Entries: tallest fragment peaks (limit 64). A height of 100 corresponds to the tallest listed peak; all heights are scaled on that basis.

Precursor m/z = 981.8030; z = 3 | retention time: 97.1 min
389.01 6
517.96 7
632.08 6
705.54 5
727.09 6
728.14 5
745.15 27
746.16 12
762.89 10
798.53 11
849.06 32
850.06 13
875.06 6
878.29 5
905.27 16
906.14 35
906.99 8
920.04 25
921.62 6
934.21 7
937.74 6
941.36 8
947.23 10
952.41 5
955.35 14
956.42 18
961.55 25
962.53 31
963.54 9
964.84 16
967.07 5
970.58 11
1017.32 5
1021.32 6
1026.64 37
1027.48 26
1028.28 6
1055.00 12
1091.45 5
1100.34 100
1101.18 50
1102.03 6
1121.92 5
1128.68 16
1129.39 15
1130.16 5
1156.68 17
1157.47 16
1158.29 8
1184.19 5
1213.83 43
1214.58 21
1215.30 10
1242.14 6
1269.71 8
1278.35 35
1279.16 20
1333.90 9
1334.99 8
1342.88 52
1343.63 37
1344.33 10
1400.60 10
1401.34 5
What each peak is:
y12(2+) 705.54
y13(2+) 762.89
y14(2+) 798.53
y15(2+) 849.06
y16(2+) 905.27
y18(2+) 1026.64
y19(2+) 1100.34
y20(2+) 1156.68
y21(2+) 1213.83
y22(2+) 1278.35
y23(2+) 1342.88
y24(2+) 1400.60
b3 389.01
b5 632.08
b6 745.15
b8 1021.32
b21(2+) 1269.71
y23-H2O(2+) 1333.90
b6 M+1 746.16
Putative IDs:
#1 [Carbamidomethyl]-SDEENLFEIITADEVHYYLQAATSK - 70%
#2 SD[Carbamidomethyl]EENLFEIITADEVHYYLQAATSK - 10%
These differ only in where the modification sits.
Precursor neutral mass: 2942.387 Da

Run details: Digestion protease: trypsin. Fragmentation technique: CID. Fragments were measured at unit resolution, so match them within 0.5 m/z.